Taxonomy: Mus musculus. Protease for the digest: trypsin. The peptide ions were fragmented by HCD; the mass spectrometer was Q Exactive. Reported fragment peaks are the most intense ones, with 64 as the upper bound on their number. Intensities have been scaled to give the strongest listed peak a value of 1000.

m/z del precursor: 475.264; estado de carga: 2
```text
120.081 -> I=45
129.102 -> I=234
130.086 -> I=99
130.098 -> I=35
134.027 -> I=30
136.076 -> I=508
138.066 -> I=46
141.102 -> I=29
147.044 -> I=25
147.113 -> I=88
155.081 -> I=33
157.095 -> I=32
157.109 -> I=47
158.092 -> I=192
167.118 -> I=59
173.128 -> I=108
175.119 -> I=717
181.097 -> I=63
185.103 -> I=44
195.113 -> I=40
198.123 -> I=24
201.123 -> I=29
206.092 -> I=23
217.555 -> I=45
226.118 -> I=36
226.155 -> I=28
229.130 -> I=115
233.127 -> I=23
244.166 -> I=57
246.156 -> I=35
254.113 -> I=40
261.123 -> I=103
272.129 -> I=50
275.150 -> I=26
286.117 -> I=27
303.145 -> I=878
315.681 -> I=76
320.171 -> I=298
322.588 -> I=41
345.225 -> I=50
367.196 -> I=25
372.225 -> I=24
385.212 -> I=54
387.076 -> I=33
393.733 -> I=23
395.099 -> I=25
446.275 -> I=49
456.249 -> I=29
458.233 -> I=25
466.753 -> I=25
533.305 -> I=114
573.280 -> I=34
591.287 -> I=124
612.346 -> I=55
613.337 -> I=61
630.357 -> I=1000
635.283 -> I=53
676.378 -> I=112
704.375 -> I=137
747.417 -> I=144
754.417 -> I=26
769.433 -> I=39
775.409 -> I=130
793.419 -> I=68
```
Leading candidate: YRPSSLAR, 0.99
Matched intensity: 72%
Bonds covered: 7 of 7
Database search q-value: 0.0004
Protein: Replication factor C subunit 3 (Rfc3, Q8R323)
Precursor neutral mass: 948.513 Da
Fragment matches:
```text
120.081 -> I=45 <?>
129.102 -> I=234 <?>
130.086 -> I=99 <?>
130.098 -> I=35 <?>
134.027 -> I=30 <?>
136.076 -> I=508 <imm. Y>
138.066 -> I=46 <?>
141.102 -> I=29 <?>
147.044 -> I=25 <?>
147.113 -> I=88 <?>
155.081 -> I=33 <?>
157.095 -> I=32 <?>
157.109 -> I=47 <y1-H2O>
158.092 -> I=192 <y1-NH3>
167.118 -> I=59 <?>
173.128 -> I=108 <int SL-CO>
175.119 -> I=717 <y1>
181.097 -> I=63 <?>
185.103 -> I=44 <?>
195.113 -> I=40 <?>
198.123 -> I=24 <?>
201.123 -> I=29 <int SL>
206.092 -> I=23 <?>
217.555 -> I=45 <?>
226.118 -> I=36 <?>
226.155 -> I=28 <?>
229.130 -> I=115 <y2-NH3>
233.127 -> I=23 <?>
244.166 -> I=57 <?>
246.156 -> I=35 <y2>
254.113 -> I=40 <?>
261.123 -> I=103 <?>
272.129 -> I=50 <?>
275.150 -> I=26 <?>
286.117 -> I=27 <?>
303.145 -> I=878 <b2-NH3>
315.681 -> I=76 <y6++>
320.171 -> I=298 <b2>
322.588 -> I=41 <?>
345.225 -> I=50 <?>
367.196 -> I=25 <?>
372.225 -> I=24 <?>
385.212 -> I=54 <?>
387.076 -> I=33 <?>
393.733 -> I=23 <y7++>
395.099 -> I=25 <?>
446.275 -> I=49 <y4>
456.249 -> I=29 <?>
458.233 -> I=25 <?>
466.753 -> I=25 <prec-NH3++>
533.305 -> I=114 <y5>
573.280 -> I=34 <b5-H2O>
591.287 -> I=124 <b5>
612.346 -> I=55 <y6-H2O>
613.337 -> I=61 <?>
630.357 -> I=1000 <y6>
635.283 -> I=53 <?>
676.378 -> I=112 <a6>
704.375 -> I=137 <b6>
747.417 -> I=144 <a7>
754.417 -> I=26 <?>
769.433 -> I=39 <y7-NH3>
775.409 -> I=130 <b7>
793.419 -> I=68 <?>
```